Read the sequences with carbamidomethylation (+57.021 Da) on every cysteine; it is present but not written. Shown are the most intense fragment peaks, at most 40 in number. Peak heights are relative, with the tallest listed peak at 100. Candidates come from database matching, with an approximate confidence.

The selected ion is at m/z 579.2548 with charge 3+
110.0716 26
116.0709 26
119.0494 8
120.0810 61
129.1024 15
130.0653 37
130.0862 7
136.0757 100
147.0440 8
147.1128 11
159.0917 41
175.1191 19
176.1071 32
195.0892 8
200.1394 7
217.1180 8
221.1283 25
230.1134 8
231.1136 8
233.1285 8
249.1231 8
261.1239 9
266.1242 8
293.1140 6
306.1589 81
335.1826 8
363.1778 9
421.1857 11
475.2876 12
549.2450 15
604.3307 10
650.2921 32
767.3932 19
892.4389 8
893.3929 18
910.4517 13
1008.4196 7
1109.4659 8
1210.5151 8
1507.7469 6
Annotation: 175.1191 y1 +R, 306.1589 y2 +M, 421.1857 y3 +D, 549.2450 y4 +Q, 650.2921 y5 +T, 893.3929 y7 +GW, 1008.4196 y8 +D, 1109.4659 y9 +T, 1210.5151 y10 +T, 261.1239 b2 +YP, 266.1242 y4-H2O^2, 233.1285 a2, 195.0892 int(GH), 230.1134 int(TQ), 363.1778 int(PAGH), 110.0716 immonium H, 136.0757 immonium Y, 159.0917 immonium W
Peptide: YPAGHTTDGWTQDMR
Conf.: 0.99
Runners-up: none close
Chemical formula: C74H106N22O25S; Calculated mass: 1734.7420 Da; Explained intensity: 55%; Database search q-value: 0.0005; Protein match: Piwi-like protein Siwi (LOC118265711, A0A2H1VJ96); Species: Spodoptera frugiperda; Measured neutral mass: 1734.743 Da; Residues whose order the peaks leave open: Y1-P2, A3-H5, G9-W10

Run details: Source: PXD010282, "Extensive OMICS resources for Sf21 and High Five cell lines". Species in the dataset: Spodoptera frugiperda and Trichoplusia ni. Experimental condition: strain: Sf21; material: cells; extract: tryptic peptides, high pH reversed-phase prefractionated; method: MaxQuant Andromeda peak list, HCD FTMS. The protease used was trypsin. Charge deconvolution was applied to those fragments whose charge was readable.